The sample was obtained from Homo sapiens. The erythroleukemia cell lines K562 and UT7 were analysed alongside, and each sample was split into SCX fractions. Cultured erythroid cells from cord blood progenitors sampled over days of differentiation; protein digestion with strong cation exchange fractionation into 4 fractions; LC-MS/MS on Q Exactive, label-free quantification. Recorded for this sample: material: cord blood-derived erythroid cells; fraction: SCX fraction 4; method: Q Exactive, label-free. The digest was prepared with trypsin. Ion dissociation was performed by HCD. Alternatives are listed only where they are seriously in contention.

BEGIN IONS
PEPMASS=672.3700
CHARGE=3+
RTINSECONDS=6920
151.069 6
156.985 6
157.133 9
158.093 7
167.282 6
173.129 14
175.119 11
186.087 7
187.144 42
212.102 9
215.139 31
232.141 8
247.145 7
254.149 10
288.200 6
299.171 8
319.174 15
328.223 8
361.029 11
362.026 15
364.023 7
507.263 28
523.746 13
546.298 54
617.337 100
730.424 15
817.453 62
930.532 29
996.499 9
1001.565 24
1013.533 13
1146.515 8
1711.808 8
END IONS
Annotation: 158.09 y1-NH3; 175.12 y1; 186.09 int AN; 187.14 a2; 215.14 b2; 232.14 y2; 299.17 int LAN; 319.17 y3; 328.22 b3; 546.30 y5; 617.34 y6; 730.42 y7; 817.45 y8; 930.53 y9; 996.50 b9-NH3; 1001.57 y10; 1013.53 b9
Hits: {"TLLNTQENVALSLANISGR picked at isotope +1": "90%"}
Cleavages seen: 11 of 18 | Source protein: Mitoferrin-1 (SLC25A37, Q9NYZ2) | Position in protein: 260-278 | Residues whose order the peaks leave open: T1-L2, N4-V9, N15-I16